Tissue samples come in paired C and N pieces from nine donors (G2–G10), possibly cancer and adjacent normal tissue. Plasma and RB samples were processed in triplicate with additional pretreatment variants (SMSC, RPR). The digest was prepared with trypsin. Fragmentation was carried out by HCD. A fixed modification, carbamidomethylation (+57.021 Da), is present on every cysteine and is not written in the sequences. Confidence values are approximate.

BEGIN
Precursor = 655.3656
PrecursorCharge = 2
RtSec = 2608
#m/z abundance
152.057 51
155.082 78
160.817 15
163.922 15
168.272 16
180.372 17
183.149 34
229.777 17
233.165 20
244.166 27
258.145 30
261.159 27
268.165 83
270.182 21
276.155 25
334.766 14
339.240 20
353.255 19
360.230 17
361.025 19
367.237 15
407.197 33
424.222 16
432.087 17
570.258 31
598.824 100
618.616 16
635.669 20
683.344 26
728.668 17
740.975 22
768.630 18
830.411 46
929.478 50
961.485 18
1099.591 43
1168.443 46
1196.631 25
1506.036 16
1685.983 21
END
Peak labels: y2 = 276.16, y3 = 407.20, y4 = 570.26, y5 = 683.34, y6 = 830.41, y7 = 929.48, y9 = 1099.59, y10 = 1196.63, y10^2+ = 598.82, b3 = 268.17, y2-H2O = 258.15, a2 = 183.15, int. PG = 155.08, int. FL-CO = 233.17, int. FL = 261.16, int. GLV = 270.18, int. LVF = 360.23, int. FLY = 424.22
Possible sequences:
1. LPGLVFLYMEK [firm]
Calculated monoisotopic mass: 1308.7152 Da
Share of listed intensity explained: 61%
Bond coverage: 9 of 10
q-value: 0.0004
Order not shown by the fragments: E10-K11